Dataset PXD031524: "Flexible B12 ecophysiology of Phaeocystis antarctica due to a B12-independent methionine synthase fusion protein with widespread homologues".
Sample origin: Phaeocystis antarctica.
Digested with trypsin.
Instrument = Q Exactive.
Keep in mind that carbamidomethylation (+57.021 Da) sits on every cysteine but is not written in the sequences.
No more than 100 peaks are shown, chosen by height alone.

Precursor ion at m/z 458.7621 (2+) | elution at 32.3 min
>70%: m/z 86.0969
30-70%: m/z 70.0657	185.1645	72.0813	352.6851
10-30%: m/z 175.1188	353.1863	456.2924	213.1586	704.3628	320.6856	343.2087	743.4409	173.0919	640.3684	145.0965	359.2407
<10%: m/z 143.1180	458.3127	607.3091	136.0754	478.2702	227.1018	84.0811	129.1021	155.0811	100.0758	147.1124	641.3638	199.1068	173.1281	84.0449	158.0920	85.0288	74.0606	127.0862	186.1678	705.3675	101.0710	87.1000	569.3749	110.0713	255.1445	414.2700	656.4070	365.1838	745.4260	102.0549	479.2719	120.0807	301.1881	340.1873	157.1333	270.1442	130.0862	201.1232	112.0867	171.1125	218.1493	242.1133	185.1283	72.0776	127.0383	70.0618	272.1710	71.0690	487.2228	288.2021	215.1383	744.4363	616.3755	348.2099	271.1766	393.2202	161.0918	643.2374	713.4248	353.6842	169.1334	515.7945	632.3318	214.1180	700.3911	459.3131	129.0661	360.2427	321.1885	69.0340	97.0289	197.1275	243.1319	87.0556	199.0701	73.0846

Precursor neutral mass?
Taking the proton mass 1.00728 off the m/z and then multiplying by 2 gives 915.510 Da.

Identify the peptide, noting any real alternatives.
IVPEIM(+15.99)AK
Reliability: near certain

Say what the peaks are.
- 86.0969: immonium L/I
- 70.0657: immonium P
- 185.1645: a2
- 72.0813: immonium V
- 352.6851: y6²⁺
- 353.1863: y6²⁺ M+1
- 213.1586: b2
- 704.3628: y6
- 320.6856: y6-CH4SO²⁺
- 640.3684: y6-CH4SO
- 607.3091: y5
- 478.2702: y4
- 227.1018: int. PE
- 84.0811: immonium K-NH3
- 129.1021: y1-H2O
- 147.1124: y1
- 199.1068: int. PE-CO
- 84.0449: immonium E-H2O
- 186.1678: a2 M+1
- 705.3675: y6 M+1
- 87.1000: immonium L/I M+1
- 414.2700: y4-CH4SO
- 365.1838: y3
- 102.0549: immonium E
- 479.2719: y4 M+1
- 301.1881: y3-CH4SO
- 340.1873: int. PEI
- 130.0862: y1-NH3
- 201.1232: y2-NH3
- 218.1493: y2
- 71.0690: immonium P M+1
- 487.2228: int. PEIM(+15.99)
- 215.1383: int. EI-CO
- 353.6842: y6²⁺ M+2
- 169.1334: int. VP-CO
- 321.1885: y6-CH4SO²⁺ M+1
- 197.1275: int. VP
- 243.1319: int. EI
- 73.0846: immonium V M+1

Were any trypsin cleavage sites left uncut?
Zero missed sites.

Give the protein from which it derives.
Phosphoglycerate kinase (PANT1444_LOCUS7628, A0A7S0HER1), residues 278 to 285.